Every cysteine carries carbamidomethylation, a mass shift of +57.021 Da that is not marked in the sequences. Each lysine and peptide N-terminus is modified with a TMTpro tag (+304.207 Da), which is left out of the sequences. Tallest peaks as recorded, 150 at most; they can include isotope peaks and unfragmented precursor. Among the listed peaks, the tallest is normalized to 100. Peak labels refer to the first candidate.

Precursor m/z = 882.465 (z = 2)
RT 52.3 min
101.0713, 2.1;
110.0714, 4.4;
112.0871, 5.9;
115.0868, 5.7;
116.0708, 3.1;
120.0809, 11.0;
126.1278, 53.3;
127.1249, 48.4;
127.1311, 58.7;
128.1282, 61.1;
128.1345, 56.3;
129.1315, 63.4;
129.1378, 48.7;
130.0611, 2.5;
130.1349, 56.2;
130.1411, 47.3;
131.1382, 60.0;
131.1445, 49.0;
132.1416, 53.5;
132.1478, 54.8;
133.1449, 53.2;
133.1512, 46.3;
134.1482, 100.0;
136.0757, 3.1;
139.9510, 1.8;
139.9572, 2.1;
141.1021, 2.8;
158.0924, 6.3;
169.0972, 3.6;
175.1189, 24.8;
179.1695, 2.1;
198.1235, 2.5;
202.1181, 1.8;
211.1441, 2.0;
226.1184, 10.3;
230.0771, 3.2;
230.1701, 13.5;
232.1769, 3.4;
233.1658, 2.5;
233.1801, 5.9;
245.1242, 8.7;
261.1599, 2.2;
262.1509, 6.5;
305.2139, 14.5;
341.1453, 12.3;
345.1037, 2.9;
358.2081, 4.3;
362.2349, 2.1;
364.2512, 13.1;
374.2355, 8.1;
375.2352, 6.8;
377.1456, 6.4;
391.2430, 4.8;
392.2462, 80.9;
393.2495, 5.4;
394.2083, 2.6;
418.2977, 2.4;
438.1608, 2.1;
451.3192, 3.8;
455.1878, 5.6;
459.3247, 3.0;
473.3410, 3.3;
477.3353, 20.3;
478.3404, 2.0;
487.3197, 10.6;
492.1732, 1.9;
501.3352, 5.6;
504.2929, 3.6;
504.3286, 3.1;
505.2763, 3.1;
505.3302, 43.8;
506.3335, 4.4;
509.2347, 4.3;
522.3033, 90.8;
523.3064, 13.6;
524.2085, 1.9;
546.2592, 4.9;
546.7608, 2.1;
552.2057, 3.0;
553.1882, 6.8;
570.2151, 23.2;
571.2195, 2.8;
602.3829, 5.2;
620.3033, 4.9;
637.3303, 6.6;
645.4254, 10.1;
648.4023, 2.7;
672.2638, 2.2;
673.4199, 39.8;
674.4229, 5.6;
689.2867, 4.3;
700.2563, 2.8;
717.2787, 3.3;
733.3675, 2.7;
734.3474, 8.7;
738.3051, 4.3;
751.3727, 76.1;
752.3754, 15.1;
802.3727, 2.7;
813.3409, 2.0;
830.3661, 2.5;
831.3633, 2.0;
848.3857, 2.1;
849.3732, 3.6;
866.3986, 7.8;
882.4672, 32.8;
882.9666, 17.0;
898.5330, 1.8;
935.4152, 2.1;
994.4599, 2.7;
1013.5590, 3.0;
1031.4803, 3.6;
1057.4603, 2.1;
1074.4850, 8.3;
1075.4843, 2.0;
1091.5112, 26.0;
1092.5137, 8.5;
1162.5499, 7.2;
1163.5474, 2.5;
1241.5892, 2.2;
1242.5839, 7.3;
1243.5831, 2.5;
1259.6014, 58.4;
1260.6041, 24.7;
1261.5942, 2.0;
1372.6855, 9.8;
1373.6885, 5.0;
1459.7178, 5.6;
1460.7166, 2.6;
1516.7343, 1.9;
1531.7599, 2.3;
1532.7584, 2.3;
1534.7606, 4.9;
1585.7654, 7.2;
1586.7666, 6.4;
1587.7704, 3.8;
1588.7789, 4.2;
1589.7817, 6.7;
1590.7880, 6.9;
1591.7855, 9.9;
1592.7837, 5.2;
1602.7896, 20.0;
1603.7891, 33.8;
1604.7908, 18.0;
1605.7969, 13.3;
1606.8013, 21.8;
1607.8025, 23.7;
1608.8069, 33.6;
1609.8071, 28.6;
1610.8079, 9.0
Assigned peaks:
- 101.0713: Imm-Q
- 112.0871: Imm-R-NH3
- 120.0809: Imm-F
- 126.1278: reporter ion
- 127.1249: reporter ion
- 127.1311: reporter ion
- 128.1282: reporter ion
- 128.1345: reporter ion
- 129.1315: reporter ion
- 129.1378: reporter ion
- 130.1349: reporter ion
- 130.1411: reporter ion
- 131.1382: reporter ion
- 131.1445: reporter ion
- 132.1416: reporter ion
- 132.1478: reporter ion
- 133.1449: reporter ion
- 133.1512: reporter ion
- 134.1482: reporter ion
- 141.1021: int PA-CO
- 158.0924: y1-NH3
- 169.0972: int PA
- 175.1189: y1
- 198.1235: int PQ-CO
- 211.1441: int LP
- 226.1184: int PQ
- 230.0771: int DN
- 233.1658: int FL-CO
- 245.1242: y2-NH3
- 261.1599: int FL
- 262.1509: y2
- 305.2139: tag ion
- 341.1453: int PQD
- 345.1037: int DND
- 358.2081: y3-NH3
- 364.2512: a1
- 377.1456: int NDF
- 392.2462: b1
- 393.2495: b1 13C
- 394.2083: int PAPQ
- 455.1878: int PQDN
- 477.3353: a2
- 478.3404: a2 13C
- 487.3197: b2-H2O
- 492.1732: int DNDF
- 504.2929: y4-H2O
- 505.2763: y4-NH3
- 505.3302: b2
- 506.3335: b2 13C
- 509.2347: int PAPQD
- 522.3033: y4
- 523.3064: y4 13C
- 546.2592: y9 2+
- 546.7608: y9 2+ 13C
- 570.2151: int PQDND
- 571.2195: int PQDND 13C
- 602.3829: b3
- 620.3033: y5-NH3
- 637.3303: y5
- 645.4254: a4
- 673.4199: b4
- 674.4229: b4 13C
- 717.2787: int PQDNDF
- 733.3675: y6-H2O
- 734.3474: y6-NH3
- 751.3727: y6
- 752.3754: y6 13C
- 848.3857: y7-H2O
- 849.3732: y7-NH3
- 866.3986: y7
- 882.4672: p 2+
- 882.9666: p 2+ 13C
- 898.5330: b6
- 994.4599: y8
- 1013.5590: b7
- 1074.4850: y9-NH3
- 1075.4843: y9-NH3 13C
- 1091.5112: y9
- 1092.5137: y9 13C
- 1162.5499: y10
- 1163.5474: y10 13C
- 1241.5892: y11-H2O
- 1242.5839: y11-NH3
- 1243.5831: y11-NH3 13C
- 1259.6014: y11
- 1260.6041: y11 13C
- 1372.6855: y12
- 1373.6885: y12 13C
Match: SLPAPQDNDFLSR
How sure: 0.99
Theoretical neutral mass: 1762.9175 Da | From protein: Receptor-interacting serine/threonine-protein kinase 2 (RIPK2, O43353) | Protein's organism: Homo sapiens | Stretches of unproven order: F10-L11

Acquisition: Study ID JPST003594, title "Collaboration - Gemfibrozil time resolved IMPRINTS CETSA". Sample organism: Homo sapiens. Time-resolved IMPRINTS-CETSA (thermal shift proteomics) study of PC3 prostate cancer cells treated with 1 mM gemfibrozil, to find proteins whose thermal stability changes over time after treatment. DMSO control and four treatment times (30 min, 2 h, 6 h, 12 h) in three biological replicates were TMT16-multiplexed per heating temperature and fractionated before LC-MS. The sample: strain: PC3; fraction: 7. enzyme=trypsin. Instrument: Q Exactive; fragmentation: HCD.